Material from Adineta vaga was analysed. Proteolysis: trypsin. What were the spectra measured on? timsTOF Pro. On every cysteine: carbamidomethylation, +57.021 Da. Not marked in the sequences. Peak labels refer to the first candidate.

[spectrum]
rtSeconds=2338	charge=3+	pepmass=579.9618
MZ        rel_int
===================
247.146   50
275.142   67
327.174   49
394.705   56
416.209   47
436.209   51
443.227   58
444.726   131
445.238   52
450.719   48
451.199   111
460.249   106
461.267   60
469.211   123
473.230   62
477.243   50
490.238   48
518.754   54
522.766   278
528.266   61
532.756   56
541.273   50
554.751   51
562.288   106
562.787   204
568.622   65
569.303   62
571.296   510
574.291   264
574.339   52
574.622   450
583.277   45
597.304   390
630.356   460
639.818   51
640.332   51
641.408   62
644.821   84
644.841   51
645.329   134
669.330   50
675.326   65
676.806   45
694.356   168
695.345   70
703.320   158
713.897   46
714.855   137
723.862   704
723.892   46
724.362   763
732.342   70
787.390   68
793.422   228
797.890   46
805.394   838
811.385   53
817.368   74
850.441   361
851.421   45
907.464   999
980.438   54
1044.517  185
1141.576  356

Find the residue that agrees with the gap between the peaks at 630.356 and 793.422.
The observed gap, 163.066, agrees with the residue mass of tyrosine (Y), 163.063.

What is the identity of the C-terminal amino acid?
Arginine [R].

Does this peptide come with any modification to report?
Modifications to report: none.

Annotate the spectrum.
y4 460.249; y6 630.356; y7 793.422; y8 850.441; y9 907.464; y10 1044.517; y10(2+) 522.766; y11 1141.576; y11(2+) 571.296; y12(2+) 644.821; y13(2+) 695.345; y14(2+) 723.862; y15(2+) 805.394; b5 597.304; b6 694.356; b7(2+) 416.209; b8(2+) 444.726; b9(2+) 473.230; b11(2+) 583.277; b12(2+) 639.818; y4-17 443.227; y9-18(2+) 445.238; y11-18(2+) 562.288; y11-17(2+) 562.787; y14-18(2+) 714.855; b2-17 275.142; b8-17(2+) 436.209; prec-17(3+) 574.291; int. YGTF 469.211; prec-17(3+) 13C 574.622; y14(2+) 13C 724.362

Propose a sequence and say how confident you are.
{"KYGTFPHGGYGLGLDR": "99%"}

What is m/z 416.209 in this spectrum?
At m/z 416.209 the ion is b7(2+), which denotes the first 7 residues (KYGTFPH), charge 2+.